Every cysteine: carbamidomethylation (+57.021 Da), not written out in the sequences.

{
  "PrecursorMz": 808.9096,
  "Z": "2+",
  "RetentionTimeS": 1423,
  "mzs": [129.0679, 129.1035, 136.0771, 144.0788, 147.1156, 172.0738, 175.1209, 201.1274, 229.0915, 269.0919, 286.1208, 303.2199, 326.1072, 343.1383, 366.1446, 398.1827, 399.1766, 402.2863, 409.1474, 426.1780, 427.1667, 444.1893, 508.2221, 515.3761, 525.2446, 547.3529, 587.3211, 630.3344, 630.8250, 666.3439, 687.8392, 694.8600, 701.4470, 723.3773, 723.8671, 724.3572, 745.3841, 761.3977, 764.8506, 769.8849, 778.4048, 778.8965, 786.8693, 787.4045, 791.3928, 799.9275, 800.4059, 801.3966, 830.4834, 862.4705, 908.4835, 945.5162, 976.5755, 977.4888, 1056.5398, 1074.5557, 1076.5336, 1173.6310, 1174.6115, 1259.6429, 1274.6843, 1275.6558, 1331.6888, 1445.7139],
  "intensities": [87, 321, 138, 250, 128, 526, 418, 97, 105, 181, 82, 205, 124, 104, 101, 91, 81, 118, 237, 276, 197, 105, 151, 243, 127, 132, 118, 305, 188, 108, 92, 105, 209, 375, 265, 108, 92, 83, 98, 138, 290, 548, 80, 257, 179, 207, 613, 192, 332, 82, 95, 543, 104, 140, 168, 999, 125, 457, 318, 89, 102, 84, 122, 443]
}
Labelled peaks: 175.1209 = y1, 303.2199 = y2, 862.4705 = y7, 977.4888 = y8, 1259.6429 = y11, 630.3344 = y11 2+, 687.8392 = y12 2+
Likeliest peptide: IEDPANDTVDFPKR, probability 0.40

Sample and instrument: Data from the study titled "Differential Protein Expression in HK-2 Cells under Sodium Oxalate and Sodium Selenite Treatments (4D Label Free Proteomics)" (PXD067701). The sample was sourced from Homo sapiens. Conditions of this sample: strain: HK-2; material: cells. Cleaved with trypsin. Measured on Q Exactive (HCD).